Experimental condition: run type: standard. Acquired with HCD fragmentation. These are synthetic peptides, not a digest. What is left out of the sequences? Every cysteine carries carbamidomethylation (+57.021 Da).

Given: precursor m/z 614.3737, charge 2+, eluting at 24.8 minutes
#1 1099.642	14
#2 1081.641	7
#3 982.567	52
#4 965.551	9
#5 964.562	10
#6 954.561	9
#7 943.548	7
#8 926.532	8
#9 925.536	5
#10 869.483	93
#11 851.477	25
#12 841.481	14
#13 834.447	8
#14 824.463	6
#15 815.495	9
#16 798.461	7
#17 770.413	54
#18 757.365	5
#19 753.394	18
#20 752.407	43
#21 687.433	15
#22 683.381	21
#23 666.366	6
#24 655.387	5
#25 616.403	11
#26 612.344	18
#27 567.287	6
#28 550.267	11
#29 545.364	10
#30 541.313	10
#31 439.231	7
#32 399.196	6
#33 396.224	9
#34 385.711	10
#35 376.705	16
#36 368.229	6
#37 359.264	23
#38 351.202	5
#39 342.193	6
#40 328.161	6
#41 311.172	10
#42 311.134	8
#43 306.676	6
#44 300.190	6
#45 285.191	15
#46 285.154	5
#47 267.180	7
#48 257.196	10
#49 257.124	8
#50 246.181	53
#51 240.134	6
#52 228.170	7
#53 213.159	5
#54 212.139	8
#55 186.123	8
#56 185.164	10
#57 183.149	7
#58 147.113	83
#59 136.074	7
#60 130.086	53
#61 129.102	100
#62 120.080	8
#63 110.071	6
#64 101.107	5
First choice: KGVQQAASVLVK 0.99
PTMs: none | Neutral mass: 1226.733 Da | Order not fixed by the main ion series: none
Fragment assignments: a1 at 101.107, y1-H2O at 129.102, y1-NH3 at 130.086, y1 at 147.113, int VL-CO at 185.164, b2 at 186.123, int VL at 213.159, y2-H2O at 228.170, y2 at 246.181, int QQ at 257.124, a3 at 257.196, b3-H2O at 267.180, int GVQ at 285.154, b3 at 285.191, y6-NH3^2 at 300.190, b6^2 at 306.676, int QQA at 328.161, b7^2 at 342.193, y3 at 359.264, b8-H2O^2 at 376.705, b8^2 at 385.711, b4-NH3 at 396.224, int QQAA at 399.196, b5 at 541.313, y5 at 545.364, b6 at 612.344, y6 at 616.403, a7 at 655.387, b7 at 683.381, y7 at 687.433, b8-H2O at 752.407, b8-NH3 at 753.394, b8 at 770.413, y8-NH3 at 798.461, y8 at 815.495, a9 at 841.481, b9-H2O at 851.477, b9 at 869.483, y9-H2O at 925.536, y9-NH3 at 926.532, y9 at 943.548, b10-H2O at 964.562, b10 at 982.567, b11 at 1081.641, y11 at 1099.642